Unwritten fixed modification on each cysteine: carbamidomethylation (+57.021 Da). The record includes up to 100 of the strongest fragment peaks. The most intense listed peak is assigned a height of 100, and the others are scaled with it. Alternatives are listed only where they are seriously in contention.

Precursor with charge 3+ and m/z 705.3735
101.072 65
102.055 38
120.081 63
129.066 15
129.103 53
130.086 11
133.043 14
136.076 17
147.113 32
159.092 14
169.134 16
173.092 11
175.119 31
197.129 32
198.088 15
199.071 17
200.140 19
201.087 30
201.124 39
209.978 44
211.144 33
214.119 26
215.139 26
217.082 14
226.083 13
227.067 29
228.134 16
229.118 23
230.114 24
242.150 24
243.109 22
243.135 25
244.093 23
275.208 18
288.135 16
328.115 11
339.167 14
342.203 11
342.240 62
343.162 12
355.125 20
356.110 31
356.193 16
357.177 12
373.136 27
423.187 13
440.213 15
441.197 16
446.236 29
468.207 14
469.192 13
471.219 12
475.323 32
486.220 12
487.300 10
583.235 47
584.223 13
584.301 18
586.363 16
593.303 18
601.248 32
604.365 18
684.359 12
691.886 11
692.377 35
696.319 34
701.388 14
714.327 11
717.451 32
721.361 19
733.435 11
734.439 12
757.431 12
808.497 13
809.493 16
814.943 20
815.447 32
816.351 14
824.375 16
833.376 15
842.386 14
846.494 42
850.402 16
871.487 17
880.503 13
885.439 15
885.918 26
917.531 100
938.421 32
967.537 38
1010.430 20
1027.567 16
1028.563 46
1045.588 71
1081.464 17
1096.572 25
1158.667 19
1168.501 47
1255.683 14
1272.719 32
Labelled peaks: 147.113 [y1+], 275.208 [y2+], 475.323 [y4+], 604.365 [y5+], 717.451 [y6+], 846.494 [y7+], 917.531 [y8+], 1045.588 [y9+], 1158.667 [y10+], 1272.719 [y11+], 757.431 [y13++], 814.943 [y14++], 871.487 [y15++], 244.093 [b2+], 373.136 [b3+], 486.220 [b4+], 601.248 [b5+], 714.327 [b6+], 842.386 [b7+], 129.103 [y1-H2O+], 130.086 [y1-NH3+], 586.363 [y5-H2O+], 1027.567 [y9-H2O+], 1028.563 [y9-NH3+], 1255.683 [y11-NH3+], 691.886 [y12-H2O++], 692.377 [y12-NH3++], 226.083 [b2-H2O+], 227.067 [b2-NH3+], 355.125 [b3-H2O+], 356.110 [b3-NH3+], 468.207 [b4-H2O+], 469.192 [b4-NH3+], 583.235 [b5-H2O+], 584.223 [b5-NH3+], 696.319 [b6-H2O+], 824.375 [b7-H2O+], 938.421 [b8-H2O+], 101.072 [a1+], 173.092 [internal AE-CO], 199.071 [internal ES-H2O], 200.140 [internal NL-CO], 201.087 [internal AE], 201.124 [internal SL], 215.139 [internal EI-CO], 217.082 [internal ES], 228.134 [internal NL], 229.118 [internal ID], 242.150 [internal IQ], 243.109 [internal QN], 243.135 [internal EI], 342.203 [internal IDI], 356.193 [internal IQN], 357.177 [internal DIQ], 471.219 [internal DIQN], 102.055 [imm(E)], 815.447 [y14++ isotope]
Best match: QDEIDIQNLQAELESLKK [secure, 99%]
Modifications: none
Chemical formula: C90H152N24O34
Mass error: +4.0 ppm
Cleavages seen: 15 of 17
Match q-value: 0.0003
Peptide ends: one end was not made by the enzyme
Stretches of unproven order: Q1-D2, S15-L16

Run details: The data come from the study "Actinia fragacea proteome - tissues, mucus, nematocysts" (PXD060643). The sample under study is from Actinia fragacea. Conditions of this sample: extract: SDT buffer protein extract, trypsin digest. The digesting enzyme was trypsin. Acquired on Q Exactive HF with HCD.